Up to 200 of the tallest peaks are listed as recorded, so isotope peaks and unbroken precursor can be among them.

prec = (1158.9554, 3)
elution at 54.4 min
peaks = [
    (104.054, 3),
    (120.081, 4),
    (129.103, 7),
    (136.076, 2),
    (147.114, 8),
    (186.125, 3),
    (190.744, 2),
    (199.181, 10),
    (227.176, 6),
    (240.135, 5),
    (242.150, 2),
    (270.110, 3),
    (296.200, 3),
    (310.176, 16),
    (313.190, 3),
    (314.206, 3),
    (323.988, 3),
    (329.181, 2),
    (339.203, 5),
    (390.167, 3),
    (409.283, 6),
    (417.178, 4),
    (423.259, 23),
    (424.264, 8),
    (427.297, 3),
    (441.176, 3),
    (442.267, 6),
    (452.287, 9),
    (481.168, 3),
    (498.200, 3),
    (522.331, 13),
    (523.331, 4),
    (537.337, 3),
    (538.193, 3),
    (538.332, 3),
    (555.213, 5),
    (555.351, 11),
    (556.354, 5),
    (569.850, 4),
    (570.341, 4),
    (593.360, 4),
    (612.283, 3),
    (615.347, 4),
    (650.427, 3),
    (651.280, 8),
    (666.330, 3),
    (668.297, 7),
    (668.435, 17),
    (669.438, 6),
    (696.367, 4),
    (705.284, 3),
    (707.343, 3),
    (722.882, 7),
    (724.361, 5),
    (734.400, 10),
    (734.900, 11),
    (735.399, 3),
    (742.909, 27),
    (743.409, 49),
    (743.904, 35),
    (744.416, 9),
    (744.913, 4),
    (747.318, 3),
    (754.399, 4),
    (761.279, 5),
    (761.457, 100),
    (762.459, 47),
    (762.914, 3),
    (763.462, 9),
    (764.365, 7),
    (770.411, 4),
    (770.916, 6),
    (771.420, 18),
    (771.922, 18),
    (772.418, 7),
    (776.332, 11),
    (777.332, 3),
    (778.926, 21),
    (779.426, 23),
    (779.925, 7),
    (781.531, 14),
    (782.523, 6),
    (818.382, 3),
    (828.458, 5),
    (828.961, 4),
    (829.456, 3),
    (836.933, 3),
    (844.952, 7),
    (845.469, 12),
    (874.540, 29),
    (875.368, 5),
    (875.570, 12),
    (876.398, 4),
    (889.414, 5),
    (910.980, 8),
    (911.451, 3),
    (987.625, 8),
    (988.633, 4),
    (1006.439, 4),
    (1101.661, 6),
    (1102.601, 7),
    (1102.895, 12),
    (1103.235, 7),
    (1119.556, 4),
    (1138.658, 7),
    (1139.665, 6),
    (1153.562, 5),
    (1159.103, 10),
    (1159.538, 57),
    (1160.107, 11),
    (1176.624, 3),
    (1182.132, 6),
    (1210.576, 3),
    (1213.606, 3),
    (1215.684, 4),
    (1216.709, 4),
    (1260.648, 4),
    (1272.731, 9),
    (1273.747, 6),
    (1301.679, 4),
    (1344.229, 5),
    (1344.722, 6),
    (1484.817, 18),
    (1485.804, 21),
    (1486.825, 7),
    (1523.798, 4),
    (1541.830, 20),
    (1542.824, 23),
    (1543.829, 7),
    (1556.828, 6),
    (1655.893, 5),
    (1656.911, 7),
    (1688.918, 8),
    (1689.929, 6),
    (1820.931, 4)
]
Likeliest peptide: LISLQLIKNDMTDAVMFGPDGNNLLPAAVLYK
Estimated probability: 99%
Modified residues: none
Formula: C157H256N38O46S2
Error: +4.1 ppm
Matched intensity: 68%
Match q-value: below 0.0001
From protein: Nicotinamide mononucleotide adenylyltransferase (Celly_2735, F0RAI9)
Species: Cellulophaga lytica
Observed mass: 3473.844 Da
Residues whose order the peaks leave open: K8-D10, M11-D13, P19-D20, G21-N22, P26-A27
Matched peaks: Imm-M = 104.054 | Imm-F = 120.081 | y1-H2O = 129.103 | Imm-Y = 136.076 | y1 = 147.114 | a2 = 199.181 | b2 = 227.176 | int PAA = 240.135 | int LQ = 242.150 | int GPD = 270.110 | b3-H2O = 296.200 | y2 = 310.176 | b3 = 314.206 | int SLQ = 329.181 | int PAAV = 339.203 | b4-H2O = 409.283 | int DAVM = 417.178 | y3 = 423.259 | y3 isotope = 424.264 | b4 = 427.297 | int ISLQ = 442.267 | int PAAVL = 452.287 | y4 = 522.331 | y4 isotope = 523.331 | b5-H2O = 537.337 | b5-NH3 = 538.332 | b5 = 555.351 | b5 isotope = 556.354 | b10++ = 569.850 | y5 = 593.360 | int PAAVLY = 615.347 | b6-H2O = 650.427 | b6 = 668.435 | b6 isotope = 669.438 | b13-H2O++ = 734.400 | b13-NH3++ = 734.900 | b13-NH3++ isotope = 735.399 | y14++ = 742.909 | b13++ = 743.409 | b13++ isotope = 743.904 | y7 = 761.457 | y7 isotope = 762.459 | y15-NH3++ = 762.914 | y7 2nd isotope = 763.462 | b14-NH3++ = 770.411 | b14-NH3++ isotope = 770.916 | y15++ = 771.420 | y15++ isotope = 771.922 | y15++ 2nd isotope = 772.418 | b14++ = 778.926 | b14++ isotope = 779.426 | b14++ 2nd isotope = 779.925 | b7 = 781.531 | b15++ = 828.458 | b15++ isotope = 828.961 | b15++ 2nd isotope = 829.456 | y16++ = 844.952 | y8 = 874.540 | y9 = 987.625 | y9 isotope = 988.633 | y10 = 1101.661 | y12 = 1272.731 | y14 = 1484.817 | b13 = 1485.804 | y15-H2O = 1523.798 | y15 = 1541.830 | y15 isotope = 1542.824 | y15 2nd isotope = 1543.829 | b14 = 1556.828 | b15 = 1655.893 | y16 = 1688.918 | y16 isotope = 1689.929

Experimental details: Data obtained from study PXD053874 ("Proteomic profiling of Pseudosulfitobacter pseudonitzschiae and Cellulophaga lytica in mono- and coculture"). The study's record names Cellulophaga lytica and Pseudosulfitobacter pseudonitzschiae. The study examines how coculture on agar affects the proteomes of the marine bacteria Pseudosulfitobacter pseudonitzschiae SW and Cellulophaga lytica PlyA2, which interact through microbial hitchhiking. Monocultures of each strain and cocultures were grown on rich marine agar, with four biological replicate plates per condition, and analysed by label-free shotgun proteomics. Sample conditions: material: cells from agar colonies; medium: RMAR agar (1.2% agar). Protein cleavage by trypsin. Recorded with HCD fragmentation (instrument: Orbitrap Exploris 480).